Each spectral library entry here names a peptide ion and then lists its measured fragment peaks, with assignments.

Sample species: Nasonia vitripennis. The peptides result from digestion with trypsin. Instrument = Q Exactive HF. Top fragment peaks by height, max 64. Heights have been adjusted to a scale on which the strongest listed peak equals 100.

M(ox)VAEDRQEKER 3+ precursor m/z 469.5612
[129.102,29] [155.118,11] [165.333,6] [219.117,38] [a2] [423.233,6] [y6 2+] [436.744,6] [442.219,5] [442.552,9] [448.231,33] [parent-CH4SO 3+] [480.748,9] [y7 2+]
[545.268,8] [y8 2+] [545.767,8] [y8 2+ isotope] [580.788,100] [y9 2+] [630.321,20] [y10 2+] [635.313,59]
Conf.: 99%